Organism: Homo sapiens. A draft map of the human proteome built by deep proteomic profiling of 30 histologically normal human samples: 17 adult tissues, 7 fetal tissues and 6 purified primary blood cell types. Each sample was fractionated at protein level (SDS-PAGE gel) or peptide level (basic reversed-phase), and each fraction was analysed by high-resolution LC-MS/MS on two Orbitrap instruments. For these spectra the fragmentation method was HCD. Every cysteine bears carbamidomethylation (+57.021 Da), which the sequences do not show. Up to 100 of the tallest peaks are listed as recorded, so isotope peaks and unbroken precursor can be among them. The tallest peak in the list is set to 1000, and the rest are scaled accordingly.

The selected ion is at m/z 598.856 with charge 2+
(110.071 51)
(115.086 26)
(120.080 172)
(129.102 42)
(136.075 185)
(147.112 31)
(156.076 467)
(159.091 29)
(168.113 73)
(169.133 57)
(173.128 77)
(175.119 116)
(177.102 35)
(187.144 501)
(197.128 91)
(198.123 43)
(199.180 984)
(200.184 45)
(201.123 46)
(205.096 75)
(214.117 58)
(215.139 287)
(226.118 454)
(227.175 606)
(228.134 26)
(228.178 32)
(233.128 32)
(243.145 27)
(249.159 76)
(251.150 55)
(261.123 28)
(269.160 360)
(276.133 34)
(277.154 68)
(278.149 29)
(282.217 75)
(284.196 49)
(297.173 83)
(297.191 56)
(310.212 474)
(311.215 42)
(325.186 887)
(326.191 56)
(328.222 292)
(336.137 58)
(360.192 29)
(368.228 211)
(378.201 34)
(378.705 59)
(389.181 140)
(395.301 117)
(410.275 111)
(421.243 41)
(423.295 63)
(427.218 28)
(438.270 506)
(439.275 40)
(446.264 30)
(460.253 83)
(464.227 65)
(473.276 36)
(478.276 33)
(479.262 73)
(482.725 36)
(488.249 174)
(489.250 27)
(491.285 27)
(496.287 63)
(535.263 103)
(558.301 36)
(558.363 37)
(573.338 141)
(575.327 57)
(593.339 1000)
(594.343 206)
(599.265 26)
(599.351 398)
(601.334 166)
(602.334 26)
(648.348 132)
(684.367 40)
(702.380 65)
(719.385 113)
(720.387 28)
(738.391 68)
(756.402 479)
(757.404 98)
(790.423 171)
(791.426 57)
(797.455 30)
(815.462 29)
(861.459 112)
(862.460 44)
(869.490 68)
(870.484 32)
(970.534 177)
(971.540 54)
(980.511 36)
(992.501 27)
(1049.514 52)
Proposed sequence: ILTIYPQVLH
Certainty: very strong, 99%
Other contenders: none
Chemical formula: C58H93N13O14
Monoisotopic mass: 1195.6965 Da
Explained intensity: 72%
Cleavages seen: 8 of 9
Protein match: E3 ubiquitin-protein ligase RNF213 (RNF213, Q63HN8)
Species: Homo sapiens
Measured neutral mass: 1195.697 Da
Annotation:
imm. H: 110.071
imm. Y: 136.075
y1: 156.076
int. LT-CO: 187.144
int. LT-H2O: 197.128
int. PQ-CO: 198.123
a2: 199.180
a2 M+1: 200.184
int. LT: 215.139
int. PQ: 226.118
b2: 227.175
int. QV: 228.134
b2 M+1: 228.178
int. YP-CO: 233.128
int. IY-CO: 249.159
y2-H2O: 251.150
int. YP: 261.123
y2: 269.160
int. IY: 277.154
y5++: 297.173
b3-H2O: 310.212
b3-H2O M+1: 311.215
int. PQV: 325.186
int. PQV M+1: 326.191
b3: 328.222
int. TIY-H2O: 360.192
y3: 368.228
int. TIY: 378.201
y6++: 378.705
int. YPQ: 389.181
b4-H2O: 423.295
int. PQVL: 438.270
int. PQVL M+1: 439.275
y4-H2O: 478.276
y4-NH3: 479.262
int. YPQV: 488.249
int. YPQV M+1: 489.250
int. LTIY: 491.285
y4: 496.287
y5: 593.339
y5 M+1: 594.343
y6: 756.402
y6 M+1: 757.404
y7: 869.490
y8: 970.534
y8 M+1: 971.540